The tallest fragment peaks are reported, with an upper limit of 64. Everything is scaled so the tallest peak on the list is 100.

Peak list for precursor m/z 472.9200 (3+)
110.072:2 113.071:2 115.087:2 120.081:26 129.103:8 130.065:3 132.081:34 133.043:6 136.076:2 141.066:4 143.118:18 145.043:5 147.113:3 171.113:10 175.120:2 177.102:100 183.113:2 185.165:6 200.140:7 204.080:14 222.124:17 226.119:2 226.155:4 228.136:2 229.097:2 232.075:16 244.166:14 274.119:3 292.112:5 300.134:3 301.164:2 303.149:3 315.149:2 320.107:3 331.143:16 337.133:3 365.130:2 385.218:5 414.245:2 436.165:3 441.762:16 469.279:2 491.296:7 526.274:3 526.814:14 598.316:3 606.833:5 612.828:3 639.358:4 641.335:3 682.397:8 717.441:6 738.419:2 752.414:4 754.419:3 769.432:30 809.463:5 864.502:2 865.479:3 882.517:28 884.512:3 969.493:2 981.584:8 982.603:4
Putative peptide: [+57.0215]-FC[+57.0215]AVISGRPQPK [0.85]
Mods: carbamidomethylation on the N-terminus and carbamidomethylation on C2; Calculated monoisotopic mass: 1415.7344 Da; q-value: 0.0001; Order taken from the database: G7-R8, P9-Q10
Ion assignments:
110.072 2 ?
113.071 2 ?
115.087 2 ?
120.081 26 imm(F)
129.103 8 y(1)-H2O
130.065 3 ?
132.081 34 ?
133.043 6 imm(C(cam))
136.076 2 ?
141.066 4 ?
143.118 18 AV-CO internal
145.043 5 ?
147.113 3 y(1)
171.113 10 AV internal
175.120 2 ?
177.102 100 a(1)
183.113 2 ?
185.165 6 ?
200.140 7 ?
204.080 14 C[+57.0215]A-CO internal
222.124 17 ?
226.119 2 PQ internal
226.155 4 y(2)-H2O
228.136 2 ?
229.097 2 ?
232.075 16 C[+57.0215]A internal
244.166 14 y(2)
274.119 3 ?
292.112 5 ?
300.134 3 ?
301.164 2 SGR internal
303.149 3 ?
315.149 2 ?
320.107 3 ?
331.143 16 C[+57.0215]AV internal
337.133 3 a(2)
365.130 2 b(2)
385.218 5 y(7)^2+
414.245 2 ISGR internal
436.165 3 b(3)
441.762 16 y(8)^2+
469.279 2 y(4)
491.296 7 y(9)^2+
526.274 3 ?
526.814 14 y(10)^2+
598.316 3 y(11)-NH3^2+
606.833 5 y(11)^2+
612.828 3 ?
639.358 4 ?
641.335 3 ?
682.397 8 y(6)
717.441 6 ?
738.419 2 ?
752.414 4 ?
754.419 3 ?
769.432 30 y(7)
809.463 5 ?
864.502 2 y(8)-H2O
865.479 3 ?
882.517 28 y(8)
884.512 3 ?
969.493 2 ?
981.584 8 y(9)
982.603 4 ?

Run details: The sample is from Sus scrofa domesticus. Experimental condition: material: decellularized heart extracellular matrix hydrogel. Digestion enzyme: trypsin. Recorded with HCD fragmentation (instrument: Q Exactive HF).